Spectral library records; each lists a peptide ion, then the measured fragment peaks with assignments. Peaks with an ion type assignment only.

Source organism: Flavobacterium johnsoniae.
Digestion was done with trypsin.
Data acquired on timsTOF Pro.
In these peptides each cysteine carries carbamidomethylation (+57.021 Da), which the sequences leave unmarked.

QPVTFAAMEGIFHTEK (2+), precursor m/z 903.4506
1805.89 [999] <p>,
627.32 [216] <b6-NH3>,
409.21 [193] <b4-NH3>,
1162.56 [184] <y10>,
698.36 [177] <b7-NH3>,
960.48 [144] <y8>,
514.26 [135] <y4>,
1091.52 [131] <y9>,
661.34 [118] <y5>,
831.44 [115] <y7>,
377.20 [104] <y3>,
1233.59 [102] <y11>,
408.22 [98] <b4-H2O>,
556.27 [97] <b5-NH3>,
573.30 [90] <b5>,
715.37 [86] <b7>,
555.30 [85] <b5-H2O>,
1380.67 [64] <y12>,
690.83 [48] <y12++>,
325.19 [43] <b3>,
741.36 [43] <y13++>,
958.44 [43] <b9-NH3>,
706.36 [42] <b13-H2O++>
ID confidence: very high, 99%